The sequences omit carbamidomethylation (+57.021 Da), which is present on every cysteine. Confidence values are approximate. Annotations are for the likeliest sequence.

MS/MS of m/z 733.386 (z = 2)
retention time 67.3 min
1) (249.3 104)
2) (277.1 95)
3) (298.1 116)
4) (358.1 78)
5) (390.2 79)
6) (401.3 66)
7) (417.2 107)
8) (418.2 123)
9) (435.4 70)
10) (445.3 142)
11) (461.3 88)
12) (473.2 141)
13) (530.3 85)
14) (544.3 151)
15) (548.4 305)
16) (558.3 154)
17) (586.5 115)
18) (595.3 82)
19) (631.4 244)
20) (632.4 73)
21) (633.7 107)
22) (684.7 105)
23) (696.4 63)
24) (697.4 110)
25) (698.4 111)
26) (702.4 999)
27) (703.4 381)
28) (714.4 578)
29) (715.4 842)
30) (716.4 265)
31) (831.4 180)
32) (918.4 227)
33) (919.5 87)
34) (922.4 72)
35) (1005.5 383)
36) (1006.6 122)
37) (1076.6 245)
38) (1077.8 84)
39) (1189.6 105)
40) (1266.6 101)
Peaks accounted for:
* 249.3 = a2
* 277.1 = b2
* 390.2 = b3
* 461.3 = b4
* 473.2 = y4
* 530.3 = b5-H2O
* 544.3 = y5
* 548.4 = b5
* 586.5 = y12-H2O^2
* 595.3 = y12^2
* 631.4 = y6
* 632.4 = y6 iso1
* 702.4 = y7
* 703.4 = y7 iso1
* 831.4 = y8
* 918.4 = y9
* 919.5 = y9 iso1
* 922.4 = b9
* 1005.5 = y10
* 1006.6 = y10 iso1
* 1076.6 = y11
* 1189.6 = y12
ID: YLLASSEASANLAR
Posterior probability: 99%
Monoisotopic mass: 1464.7573 Da; Matched intensity: 58%; Cleavages seen: 9 of 13; Protein's organism: Thermaerobacillus caldiproteolyticus; Residues whose order the peaks leave open: Y1-L2, N11-R14

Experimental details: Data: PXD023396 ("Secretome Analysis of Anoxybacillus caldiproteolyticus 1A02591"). Biological source: Thermaerobacillus caldiproteolyticus. Conditions of this sample: strain: 1A02591; material: culture supernatant (secretome); medium: casein medium (0.3% casein, 0.2% yeast extract, artificial seawater, pH 7.5); time: 12 h growth at 55°C; extract: TCA/acetone precipitated proteins, trypsin digest; genome: JAEILW000000000. Digest: trypsin. Acquisition: CID on LTQ Orbitrap Elite. The fragment scans are low resolution (about ±0.5 m/z).